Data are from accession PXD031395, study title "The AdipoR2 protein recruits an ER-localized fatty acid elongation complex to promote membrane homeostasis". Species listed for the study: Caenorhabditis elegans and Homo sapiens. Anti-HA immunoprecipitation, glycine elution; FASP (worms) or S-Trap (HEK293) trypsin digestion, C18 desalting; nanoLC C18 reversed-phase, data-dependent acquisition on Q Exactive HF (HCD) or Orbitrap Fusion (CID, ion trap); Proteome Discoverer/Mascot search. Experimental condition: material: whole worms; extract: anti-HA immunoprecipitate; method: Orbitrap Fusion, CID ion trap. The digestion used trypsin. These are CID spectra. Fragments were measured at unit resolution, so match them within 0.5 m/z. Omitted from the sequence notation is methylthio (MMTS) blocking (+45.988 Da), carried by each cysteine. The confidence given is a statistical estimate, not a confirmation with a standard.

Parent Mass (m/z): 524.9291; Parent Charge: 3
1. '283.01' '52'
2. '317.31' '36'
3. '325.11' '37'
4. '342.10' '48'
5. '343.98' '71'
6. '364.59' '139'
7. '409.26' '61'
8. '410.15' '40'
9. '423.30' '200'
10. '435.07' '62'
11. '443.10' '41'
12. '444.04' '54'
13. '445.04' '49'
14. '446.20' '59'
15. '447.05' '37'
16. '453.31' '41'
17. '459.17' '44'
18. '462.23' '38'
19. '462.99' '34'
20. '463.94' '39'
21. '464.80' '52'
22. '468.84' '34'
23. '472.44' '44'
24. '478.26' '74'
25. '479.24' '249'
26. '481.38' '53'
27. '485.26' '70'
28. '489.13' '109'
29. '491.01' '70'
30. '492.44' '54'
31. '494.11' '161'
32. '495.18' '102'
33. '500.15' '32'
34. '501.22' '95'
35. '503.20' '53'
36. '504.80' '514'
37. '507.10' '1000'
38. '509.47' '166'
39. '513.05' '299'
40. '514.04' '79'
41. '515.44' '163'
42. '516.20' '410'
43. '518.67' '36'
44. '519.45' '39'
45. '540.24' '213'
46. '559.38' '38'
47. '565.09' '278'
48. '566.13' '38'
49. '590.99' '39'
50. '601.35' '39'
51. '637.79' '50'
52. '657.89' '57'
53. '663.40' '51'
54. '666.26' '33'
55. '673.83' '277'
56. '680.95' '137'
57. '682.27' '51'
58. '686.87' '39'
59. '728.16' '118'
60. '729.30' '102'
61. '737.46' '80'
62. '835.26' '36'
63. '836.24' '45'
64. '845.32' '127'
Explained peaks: 494.11 y4; 565.09 y5; 728.16 y6; 364.59 y6^2; 680.95 y11^2; 682.27 b6; 845.32 b7; 423.30 b7^2; 504.80 b8^2; 540.24 b9^2; 566.13 y5 isotope
Rank 1: VLRPTDYYAEM[+15.9949]AK, probability 0.99
Modifications: oxidation on M11; Chemical formula: C70H109N17O22S; Calculated mass: 1571.7654 Da; Bonds covered: 5 of 12; From protein: Probable rRNA-processing protein EBP2 homolog (C18A3.3, Q09958); Position in protein: 155-167; Organism: Caenorhabditis elegans; Observed mass: 1571.765 Da; Order taken from the database: V1-L2, R3-D6, E10-K13